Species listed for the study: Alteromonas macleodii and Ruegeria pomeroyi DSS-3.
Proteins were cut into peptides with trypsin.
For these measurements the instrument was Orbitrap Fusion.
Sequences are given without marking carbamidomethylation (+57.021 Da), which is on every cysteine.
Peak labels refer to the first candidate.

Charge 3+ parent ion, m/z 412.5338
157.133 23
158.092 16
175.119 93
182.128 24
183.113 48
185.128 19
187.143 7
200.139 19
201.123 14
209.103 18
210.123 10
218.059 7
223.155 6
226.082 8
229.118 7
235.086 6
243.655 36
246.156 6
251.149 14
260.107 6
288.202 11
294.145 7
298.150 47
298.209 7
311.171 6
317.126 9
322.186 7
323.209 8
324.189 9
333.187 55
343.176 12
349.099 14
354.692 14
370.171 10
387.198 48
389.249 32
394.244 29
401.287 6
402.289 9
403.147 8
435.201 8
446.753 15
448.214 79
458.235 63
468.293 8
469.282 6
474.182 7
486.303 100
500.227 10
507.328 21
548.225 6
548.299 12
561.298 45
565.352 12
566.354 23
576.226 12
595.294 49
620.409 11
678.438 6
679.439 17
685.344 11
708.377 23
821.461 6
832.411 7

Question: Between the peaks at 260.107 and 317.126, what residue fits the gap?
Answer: The match is glycine (G): gap 57.019, residue mass 57.021.

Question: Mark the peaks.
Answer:
175.119,y1
246.156,y2
333.187,y3
448.214,y4
561.298,y5
260.107,b2
317.126,b3
576.226,b6
158.092,y1-NH3
349.099,internal CGM

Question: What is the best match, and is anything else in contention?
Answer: VCGMAGVLDSAR
Confidence: 0.99